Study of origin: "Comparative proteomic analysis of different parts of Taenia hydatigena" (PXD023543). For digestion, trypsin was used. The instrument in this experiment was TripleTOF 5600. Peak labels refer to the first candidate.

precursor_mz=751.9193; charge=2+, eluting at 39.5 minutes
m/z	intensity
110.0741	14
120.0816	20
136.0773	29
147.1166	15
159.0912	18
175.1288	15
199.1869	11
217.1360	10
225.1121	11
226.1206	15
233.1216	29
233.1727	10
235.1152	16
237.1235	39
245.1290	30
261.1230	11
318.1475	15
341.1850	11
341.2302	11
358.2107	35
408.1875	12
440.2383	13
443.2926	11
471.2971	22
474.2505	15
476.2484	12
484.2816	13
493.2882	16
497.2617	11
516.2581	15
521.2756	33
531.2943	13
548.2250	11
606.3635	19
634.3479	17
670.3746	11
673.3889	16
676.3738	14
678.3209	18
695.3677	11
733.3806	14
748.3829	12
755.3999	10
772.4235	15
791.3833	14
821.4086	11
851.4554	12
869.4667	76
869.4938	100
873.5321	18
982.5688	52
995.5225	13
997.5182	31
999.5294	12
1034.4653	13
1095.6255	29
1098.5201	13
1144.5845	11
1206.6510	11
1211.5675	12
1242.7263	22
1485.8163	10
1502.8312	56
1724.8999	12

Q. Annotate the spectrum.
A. 531.2943 y4; 772.4235 y6; 869.4938 y7; 982.5688 y8; 1242.7263 y10; 261.1230 b2; 408.1875 b3; 521.2756 b4; 634.3479 b5; 755.3999 y6-NH3; 606.3635 a5; 1502.8312 precursor; 358.2107 int(PFL); 471.2971 int(PFLL); 695.3677 int(PQLQID); 120.0816 imm F; 136.0773 imm Y

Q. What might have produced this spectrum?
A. YPFLLPQLQIDR
Probability: 99%